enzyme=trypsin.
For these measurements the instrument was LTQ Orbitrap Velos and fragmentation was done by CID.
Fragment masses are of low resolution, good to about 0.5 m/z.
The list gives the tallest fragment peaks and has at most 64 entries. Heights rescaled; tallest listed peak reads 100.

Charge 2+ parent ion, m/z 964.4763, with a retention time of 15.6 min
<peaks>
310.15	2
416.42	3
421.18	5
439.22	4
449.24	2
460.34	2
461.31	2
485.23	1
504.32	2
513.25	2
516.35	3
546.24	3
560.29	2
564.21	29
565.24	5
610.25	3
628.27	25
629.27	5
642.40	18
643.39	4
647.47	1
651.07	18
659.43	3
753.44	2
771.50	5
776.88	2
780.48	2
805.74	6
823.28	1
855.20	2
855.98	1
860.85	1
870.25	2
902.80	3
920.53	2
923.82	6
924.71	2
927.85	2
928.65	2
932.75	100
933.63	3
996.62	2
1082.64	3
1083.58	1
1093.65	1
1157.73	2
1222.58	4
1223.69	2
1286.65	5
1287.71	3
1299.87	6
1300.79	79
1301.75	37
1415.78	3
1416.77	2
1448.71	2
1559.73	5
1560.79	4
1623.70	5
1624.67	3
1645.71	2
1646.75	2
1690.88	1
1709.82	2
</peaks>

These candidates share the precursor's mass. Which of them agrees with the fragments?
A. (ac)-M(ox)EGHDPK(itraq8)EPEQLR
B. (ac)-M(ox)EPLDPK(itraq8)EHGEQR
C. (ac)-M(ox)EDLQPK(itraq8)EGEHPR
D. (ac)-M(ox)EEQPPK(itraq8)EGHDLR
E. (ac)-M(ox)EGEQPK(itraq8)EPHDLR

Answer: A ((ac)-M(ox)EGHDPK(itraq8)EPEQLR). b and y ions matched in the spectrum: 13 for A, 4 for B, 2 for C, 3 for D and 3 for E.

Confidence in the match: 99%
Peak annotations:
| m/z | ion |
|---|---|
| 416.42 | y3 |
| 642.40 | y5 |
| 771.50 | y6 |
| 1300.79 | y8 |
| 651.07 | y8²⁺ |
| 1415.78 | y9 |
| 513.25 | b4 |
| 628.27 | b5 |
| 1286.65 | b8 |
| 753.44 | y6-H2O |
| 610.25 | b5-H2O |
| 1623.70 | b11-NH3 |
| 629.27 | b5 13C |
| 643.39 | y5 13C |
| 1287.71 | b8 13C |
| 1301.75 | y8 13C |
| 1416.77 | y9 13C |
| 1624.67 | b11-NH3 13C |